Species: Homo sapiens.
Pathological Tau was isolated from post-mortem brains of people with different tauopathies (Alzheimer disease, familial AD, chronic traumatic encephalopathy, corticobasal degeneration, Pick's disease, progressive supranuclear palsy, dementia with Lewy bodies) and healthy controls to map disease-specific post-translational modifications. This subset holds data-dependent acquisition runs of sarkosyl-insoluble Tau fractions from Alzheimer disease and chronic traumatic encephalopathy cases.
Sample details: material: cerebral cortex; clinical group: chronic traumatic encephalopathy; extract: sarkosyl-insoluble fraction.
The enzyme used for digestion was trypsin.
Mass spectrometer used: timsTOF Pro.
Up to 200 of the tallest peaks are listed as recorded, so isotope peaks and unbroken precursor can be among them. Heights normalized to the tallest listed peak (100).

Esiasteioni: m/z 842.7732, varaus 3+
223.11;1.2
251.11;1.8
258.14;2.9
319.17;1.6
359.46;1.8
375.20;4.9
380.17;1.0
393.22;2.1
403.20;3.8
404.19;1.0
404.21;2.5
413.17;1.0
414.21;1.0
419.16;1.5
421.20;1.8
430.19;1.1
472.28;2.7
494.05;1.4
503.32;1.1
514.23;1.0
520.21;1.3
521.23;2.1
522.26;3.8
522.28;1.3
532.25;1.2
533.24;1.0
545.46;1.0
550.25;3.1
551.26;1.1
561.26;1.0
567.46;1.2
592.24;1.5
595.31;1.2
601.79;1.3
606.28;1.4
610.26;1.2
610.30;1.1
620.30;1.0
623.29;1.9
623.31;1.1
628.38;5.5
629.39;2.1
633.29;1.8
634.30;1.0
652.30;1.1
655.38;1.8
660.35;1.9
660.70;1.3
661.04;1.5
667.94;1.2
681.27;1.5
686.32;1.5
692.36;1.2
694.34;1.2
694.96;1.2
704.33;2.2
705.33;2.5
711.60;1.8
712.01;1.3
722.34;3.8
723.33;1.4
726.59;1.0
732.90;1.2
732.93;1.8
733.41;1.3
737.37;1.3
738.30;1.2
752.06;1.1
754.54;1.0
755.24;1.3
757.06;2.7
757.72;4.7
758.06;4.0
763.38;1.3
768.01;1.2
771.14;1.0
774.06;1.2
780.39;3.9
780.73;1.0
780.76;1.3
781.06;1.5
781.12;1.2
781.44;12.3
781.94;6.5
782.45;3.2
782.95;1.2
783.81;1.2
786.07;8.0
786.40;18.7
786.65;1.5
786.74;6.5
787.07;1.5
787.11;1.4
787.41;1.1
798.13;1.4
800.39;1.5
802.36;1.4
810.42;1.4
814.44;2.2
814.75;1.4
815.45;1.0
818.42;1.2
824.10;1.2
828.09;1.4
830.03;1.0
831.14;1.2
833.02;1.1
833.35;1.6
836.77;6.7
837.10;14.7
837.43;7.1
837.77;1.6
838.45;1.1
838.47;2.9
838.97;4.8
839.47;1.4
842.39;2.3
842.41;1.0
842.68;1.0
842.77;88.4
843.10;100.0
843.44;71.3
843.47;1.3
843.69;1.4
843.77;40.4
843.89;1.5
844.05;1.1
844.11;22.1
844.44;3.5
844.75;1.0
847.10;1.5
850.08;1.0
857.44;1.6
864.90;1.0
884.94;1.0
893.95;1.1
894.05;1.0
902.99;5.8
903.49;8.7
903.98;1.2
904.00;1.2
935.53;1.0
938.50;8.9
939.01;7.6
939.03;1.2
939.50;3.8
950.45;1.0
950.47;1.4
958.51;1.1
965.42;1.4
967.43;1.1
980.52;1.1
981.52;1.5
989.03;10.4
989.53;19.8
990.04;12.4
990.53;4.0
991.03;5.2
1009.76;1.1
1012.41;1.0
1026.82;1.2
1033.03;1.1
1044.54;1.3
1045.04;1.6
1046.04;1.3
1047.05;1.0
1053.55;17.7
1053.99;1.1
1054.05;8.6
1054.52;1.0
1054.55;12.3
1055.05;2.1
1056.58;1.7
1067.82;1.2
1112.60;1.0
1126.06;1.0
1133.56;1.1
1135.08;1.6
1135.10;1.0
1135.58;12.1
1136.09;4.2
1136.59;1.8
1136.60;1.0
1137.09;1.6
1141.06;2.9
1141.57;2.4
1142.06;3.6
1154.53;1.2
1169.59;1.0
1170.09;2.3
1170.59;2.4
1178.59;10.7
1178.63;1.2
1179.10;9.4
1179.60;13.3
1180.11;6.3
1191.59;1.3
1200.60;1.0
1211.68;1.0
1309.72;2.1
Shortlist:
1) GLSYETAENPRPVGQLADRPEVK (confidence 0.99)
Modified residues: none
Molecular formula: C109H176N32O37
Protein match: Reticulon-1 (RTN1, Q16799)
Residues: 365-387
Protein's organism: Homo sapiens
Residues the ladder does not order: G1-L2, R11-P12, G14-Q15, A17-D18, P20-E21, V22-K23
Assigned peaks: 258.14 -> b3; 393.22 -> a4; 403.20 -> b4-H2O; 421.20 -> b4; 472.28 -> y4; 522.26 -> a5; 532.25 -> b5-H2O; 550.25 -> b5; 551.26 -> b5 M+1; 628.38 -> y5; 629.39 -> y5 M+1; 633.29 -> b6-H2O; 694.34 -> a7; 704.33 -> b7-H2O; 722.34 -> b7; 732.93 -> y13++; 757.06 -> y20+++; 781.44 -> y14++; 781.94 -> y14++ M+1; 782.45 -> y14++ M+2; 782.95 -> y14++ M+3; 786.07 -> y21+++; 786.40 -> y21+++ M+1; 786.74 -> y21+++ M+2; 787.07 -> y21+++ M+3; 800.39 -> b15++; 814.44 -> y7; 815.45 -> y7 M+1; 836.77 -> precursor-H2O+++; 837.10 -> precursor-NH3+++; 837.43 -> precursor-NH3+++ M+1; 837.77 -> precursor-NH3+++ M+2; 838.47 -> y15++; 838.97 -> y15++ M+1; 839.47 -> y15++ M+2; 842.77 -> precursor+++; 843.10 -> precursor+++ M+1; 843.44 -> precursor+++ M+2; 843.77 -> precursor+++ M+3; 902.99 -> y16++; 903.49 -> y16++ M+1; 938.50 -> y17++; 939.01 -> y17++ M+1; 939.50 -> y17++ M+2; 965.42 -> b9; 980.52 -> y18-NH3++; 989.03 -> y18++; 989.53 -> y18++ M+1; 990.04 -> y18++ M+2; 990.53 -> y18++ M+3; 1044.54 -> y19-H2O++; 1045.04 -> y19-H2O++ M+1; 1053.55 -> y19++; 1054.05 -> y19++ M+1; 1054.55 -> y19++ M+2; 1055.05 -> y19++ M+3; 1112.60 -> y10; 1126.06 -> y20-H2O++; 1135.08 -> y20++; 1141.06 -> b21++; 1141.57 -> b21++ M+1; 1169.59 -> y21-H2O++; 1170.09 -> y21-NH3++; 1170.59 -> y21-NH3++ M+1; 1178.59 -> y21++; 1179.10 -> y21++ M+1; 1179.60 -> y21++ M+2; 1180.11 -> y21++ M+3; 1211.68 -> y11